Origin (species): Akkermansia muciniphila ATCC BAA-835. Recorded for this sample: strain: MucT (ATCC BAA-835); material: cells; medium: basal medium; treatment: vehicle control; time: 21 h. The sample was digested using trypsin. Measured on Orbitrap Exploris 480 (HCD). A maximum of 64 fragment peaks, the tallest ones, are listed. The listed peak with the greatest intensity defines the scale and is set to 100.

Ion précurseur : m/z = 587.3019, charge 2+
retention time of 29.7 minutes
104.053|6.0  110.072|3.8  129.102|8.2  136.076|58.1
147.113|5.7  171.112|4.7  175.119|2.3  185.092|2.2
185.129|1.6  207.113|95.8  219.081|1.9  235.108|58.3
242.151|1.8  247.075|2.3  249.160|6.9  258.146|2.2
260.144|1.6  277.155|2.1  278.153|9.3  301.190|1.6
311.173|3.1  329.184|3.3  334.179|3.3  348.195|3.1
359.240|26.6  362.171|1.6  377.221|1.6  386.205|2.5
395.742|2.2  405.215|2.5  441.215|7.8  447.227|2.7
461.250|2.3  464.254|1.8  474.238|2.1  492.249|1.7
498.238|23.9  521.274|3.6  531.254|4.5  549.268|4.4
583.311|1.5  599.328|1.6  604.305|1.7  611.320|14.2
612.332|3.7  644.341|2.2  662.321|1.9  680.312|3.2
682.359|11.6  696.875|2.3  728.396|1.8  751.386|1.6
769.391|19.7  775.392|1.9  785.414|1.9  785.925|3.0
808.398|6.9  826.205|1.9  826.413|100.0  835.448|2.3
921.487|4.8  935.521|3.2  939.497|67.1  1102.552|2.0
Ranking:
- AYLGSALGYMK (confidence 99%)
Formula: C54H84N12O15S; Precursor mass error: -0.6 ppm; Bond coverage: 10 of 10; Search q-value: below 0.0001; Species: Akkermansia muciniphila; Precursor neutral mass: 1172.589 Da
Peaks accounted for: 104.053 is imm(M) | 129.102 is y1-H2O | 136.076 is imm(Y) | 147.113 is y1 | 171.112 is LG internal | 185.129 is AL internal | 207.113 is a2 | 235.108 is b2 | 242.151 is ALG internal | 249.160 is YL-CO internal | 258.146 is LGS internal | 260.144 is y2-H2O | 277.155 is YL internal | 278.153 is y2 | 329.184 is LGSA internal | 348.195 is b3 | 377.221 is a4 | 405.215 is b4 | 441.215 is y3 | 461.250 is y9-H2O++ | 464.254 is a5 | 474.238 is b5-H2O | 492.249 is b5 | 498.238 is y4 | 611.320 is y5 | 682.359 is y6 | 751.386 is y7-H2O | 769.391 is y7 | 808.398 is y8-H2O | 826.413 is y8 | 921.487 is y9-H2O | 939.497 is y9 | 1102.552 is y10